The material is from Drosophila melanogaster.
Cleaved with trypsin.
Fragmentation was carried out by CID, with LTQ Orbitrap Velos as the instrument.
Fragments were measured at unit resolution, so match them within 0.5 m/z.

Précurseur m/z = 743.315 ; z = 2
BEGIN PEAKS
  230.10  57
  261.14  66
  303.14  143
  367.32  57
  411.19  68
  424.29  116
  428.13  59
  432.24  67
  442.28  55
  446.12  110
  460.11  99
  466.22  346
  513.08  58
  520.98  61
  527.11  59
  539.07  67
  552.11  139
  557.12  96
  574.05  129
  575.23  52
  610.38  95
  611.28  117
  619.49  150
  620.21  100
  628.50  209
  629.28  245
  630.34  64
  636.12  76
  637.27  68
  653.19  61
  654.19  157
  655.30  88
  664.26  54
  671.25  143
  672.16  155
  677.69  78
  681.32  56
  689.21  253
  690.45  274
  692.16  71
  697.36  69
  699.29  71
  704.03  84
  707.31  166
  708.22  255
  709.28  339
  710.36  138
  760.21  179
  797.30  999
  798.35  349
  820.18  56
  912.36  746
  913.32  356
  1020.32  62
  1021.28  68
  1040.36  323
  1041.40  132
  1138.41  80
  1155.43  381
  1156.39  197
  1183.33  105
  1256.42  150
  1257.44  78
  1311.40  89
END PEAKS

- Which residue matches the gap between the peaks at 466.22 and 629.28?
  Gap 163.06: tyrosine (Y), residue mass 163.06.

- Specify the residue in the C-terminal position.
  Arginine, written R.

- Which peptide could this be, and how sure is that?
  NDTDQDAPYYQR (prob. 0.99)

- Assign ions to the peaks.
  230.10,b2+
303.14,y2+
428.13,b4-H2O+
446.12,b4+
466.22,y3+
557.12,b5-NH3+
574.05,b5+
575.23,b5+ M+1
611.28,y4-H2O+
629.28,y4+
630.34,y4+ M+1
671.25,b6-H2O+
672.16,b6-NH3+
689.21,b6+
708.22,y5-H2O+
709.28,y5-NH3+
710.36,y5-NH3+ M+1
760.21,b7+
797.30,y6+
798.35,y6+ M+1
912.36,y7+
913.32,y7+ M+1
1020.32,b9+
1040.36,y8+
1041.40,y8+ M+1
1138.41,y9-NH3+
1155.43,y9+
1156.39,y9+ M+1
1183.33,b10+
1256.42,y10+
1257.44,y10+ M+1
1311.40,b11+

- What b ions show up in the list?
  b2, b4, b5, b6, b7, b9, b10 and b11.

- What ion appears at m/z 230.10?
  Assignment for m/z 230.10: b2+, i.e. the first 2 residues (ND), charge 1+.

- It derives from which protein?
  Interference hedgehog (ihog, Q9VM64), residues 791 to 802.